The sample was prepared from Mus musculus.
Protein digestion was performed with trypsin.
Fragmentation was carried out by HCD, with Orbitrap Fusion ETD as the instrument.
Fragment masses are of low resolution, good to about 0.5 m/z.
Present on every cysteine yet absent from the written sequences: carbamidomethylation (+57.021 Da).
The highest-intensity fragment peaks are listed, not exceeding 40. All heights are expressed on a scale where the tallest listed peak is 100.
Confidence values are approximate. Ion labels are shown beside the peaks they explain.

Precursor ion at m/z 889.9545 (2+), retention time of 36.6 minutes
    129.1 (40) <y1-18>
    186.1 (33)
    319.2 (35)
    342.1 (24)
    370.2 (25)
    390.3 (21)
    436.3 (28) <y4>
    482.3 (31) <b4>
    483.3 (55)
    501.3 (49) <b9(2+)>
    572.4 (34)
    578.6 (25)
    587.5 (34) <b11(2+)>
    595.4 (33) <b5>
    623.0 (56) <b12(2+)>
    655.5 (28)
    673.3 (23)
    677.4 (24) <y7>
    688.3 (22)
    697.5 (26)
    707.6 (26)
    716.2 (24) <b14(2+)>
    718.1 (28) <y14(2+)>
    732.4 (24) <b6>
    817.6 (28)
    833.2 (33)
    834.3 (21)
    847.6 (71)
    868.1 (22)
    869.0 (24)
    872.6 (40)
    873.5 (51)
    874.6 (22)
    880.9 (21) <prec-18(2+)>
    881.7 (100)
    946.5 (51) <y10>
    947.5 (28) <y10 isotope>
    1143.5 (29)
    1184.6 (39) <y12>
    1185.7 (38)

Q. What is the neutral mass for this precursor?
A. Applying (m/z − 1.00728) × 2 yields 1777.894 Da.

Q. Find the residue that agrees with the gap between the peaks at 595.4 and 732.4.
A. The residue matching the gap of 137.0 is histidine (H), residue mass 137.1.

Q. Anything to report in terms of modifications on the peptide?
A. No, there is none to report.

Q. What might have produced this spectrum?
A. CAIHLHTPATAAVSAMK
Probability correct: 99%